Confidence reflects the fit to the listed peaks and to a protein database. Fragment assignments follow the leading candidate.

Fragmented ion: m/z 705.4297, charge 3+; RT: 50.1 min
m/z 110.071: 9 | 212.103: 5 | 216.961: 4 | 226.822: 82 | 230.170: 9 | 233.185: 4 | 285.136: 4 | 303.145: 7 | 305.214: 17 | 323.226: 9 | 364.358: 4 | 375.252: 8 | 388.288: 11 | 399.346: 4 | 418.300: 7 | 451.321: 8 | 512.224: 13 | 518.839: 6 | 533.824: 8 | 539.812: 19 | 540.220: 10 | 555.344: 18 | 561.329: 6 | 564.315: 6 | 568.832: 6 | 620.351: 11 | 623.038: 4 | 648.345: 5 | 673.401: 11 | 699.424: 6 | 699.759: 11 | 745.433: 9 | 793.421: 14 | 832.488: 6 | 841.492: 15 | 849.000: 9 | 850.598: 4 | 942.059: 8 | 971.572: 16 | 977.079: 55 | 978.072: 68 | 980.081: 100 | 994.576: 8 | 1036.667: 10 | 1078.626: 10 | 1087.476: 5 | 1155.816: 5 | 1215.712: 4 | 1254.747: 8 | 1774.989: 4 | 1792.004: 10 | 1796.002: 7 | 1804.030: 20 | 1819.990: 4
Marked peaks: 539.812 y7++, 305.214 cleaved tag, 699.759 precursor-NH3+++, 1036.667 b4, 1078.626 y7, 745.433 b9-H2O++, 849.000 y10++, 451.321 y1, 375.252 y4++, 418.300 b1, 518.839 b4++, 699.424 precursor-H2O+++, 832.488 b10++, 850.598 b2
Possible sequences:
1) [TMTpro]-IK[TMTpro]ADAEEAARK[TMTpro]	95%
Modifications: a TMTpro tag on the N-terminus, a TMTpro tag on K2 and a TMTpro tag on K11; Error: -0.2 ppm; Share of listed intensity explained: 18%; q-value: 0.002; Precursor neutral mass: 2113.267 Da

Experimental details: Peptides were produced with trypsin as the protease. For these measurements the instrument was Orbitrap Fusion Lumos.